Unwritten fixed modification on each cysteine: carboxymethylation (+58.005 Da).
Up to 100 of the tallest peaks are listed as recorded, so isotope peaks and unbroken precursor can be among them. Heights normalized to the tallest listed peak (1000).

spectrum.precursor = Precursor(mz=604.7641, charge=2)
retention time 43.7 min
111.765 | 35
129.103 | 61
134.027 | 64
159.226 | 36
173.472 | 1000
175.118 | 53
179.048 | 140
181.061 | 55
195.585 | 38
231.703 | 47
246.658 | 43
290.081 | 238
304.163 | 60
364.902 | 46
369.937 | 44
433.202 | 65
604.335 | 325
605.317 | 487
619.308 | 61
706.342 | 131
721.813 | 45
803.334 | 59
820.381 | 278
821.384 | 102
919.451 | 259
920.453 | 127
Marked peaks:
134.03 a1
175.12 y1
290.08 b2
304.16 y2
433.20 y3
619.31 y5
706.34 y6
820.38 y7
821.38 y7 13C
919.45 y8
920.45 y8 13C
Best match: CQVNSSVEER
Probability: 0.99
Other contenders: none close
Chemical formula: C46H77N15O21S
Theoretical neutral mass: 1207.5139 Da
Error: -0.2 ppm
Bond coverage: 7 of 9
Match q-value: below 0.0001

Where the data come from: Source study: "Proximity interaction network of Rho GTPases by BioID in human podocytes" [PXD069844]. The material is from Homo sapiens. The sample: material: immortalized podocytes, streptavidin pulldown. The protease used was trypsin. Instrument for these spectra: Orbitrap Fusion.